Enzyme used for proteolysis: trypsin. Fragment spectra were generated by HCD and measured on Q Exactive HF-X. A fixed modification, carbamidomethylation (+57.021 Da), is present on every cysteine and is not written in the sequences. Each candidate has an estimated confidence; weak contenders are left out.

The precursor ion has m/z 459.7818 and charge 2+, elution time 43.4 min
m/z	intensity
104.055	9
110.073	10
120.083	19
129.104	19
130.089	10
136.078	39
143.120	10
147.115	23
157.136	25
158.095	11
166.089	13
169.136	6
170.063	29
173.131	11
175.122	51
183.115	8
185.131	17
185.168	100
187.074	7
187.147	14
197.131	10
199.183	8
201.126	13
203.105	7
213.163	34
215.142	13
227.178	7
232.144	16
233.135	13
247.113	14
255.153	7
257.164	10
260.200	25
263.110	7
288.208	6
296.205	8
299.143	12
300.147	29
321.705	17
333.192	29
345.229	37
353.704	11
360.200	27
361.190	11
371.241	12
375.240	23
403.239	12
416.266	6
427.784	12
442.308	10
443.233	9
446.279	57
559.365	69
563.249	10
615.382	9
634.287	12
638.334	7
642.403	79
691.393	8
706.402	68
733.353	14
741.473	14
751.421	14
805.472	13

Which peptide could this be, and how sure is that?
IVM[Oxidation]LLTGR
Est. probability: 99%

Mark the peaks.
104.055 (Imm-M) | 158.095 (y1-NH3) | 175.122 (y1) | 185.168 (a2) | 187.147 (LT-CO internal) | 197.131 (LT-H2O internal) | 199.183 (LL-CO internal) | 213.163 (b2) | 215.142 (LT internal) | 227.178 (LL internal) | 232.144 (y2) | 247.113 (VM[Oxidation] internal) | 321.705 (y6-CH4SO++) | 333.192 (y3) | 353.704 (y6++) | 360.200 (b3) | 371.241 (y7-CH4SO++) | 403.239 (y7++) | 427.784 (precursor-CH4SO++) | 446.279 (y4) | 559.365 (y5) | 642.403 (y6-CH4SO) | 706.402 (y6) | 741.473 (y7-CH4SO) | 805.472 (y7)

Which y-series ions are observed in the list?
y1, y2, y3, y4, y5, y6 and y7.

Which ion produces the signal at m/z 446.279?
m/z 446.279: y4, the last 4 residues (LTGR), charge 1+.

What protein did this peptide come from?
Aspartate--tRNA ligase (aspS, A0A1D2K775, Brochothrix thermosphacta), residues 540 to 547.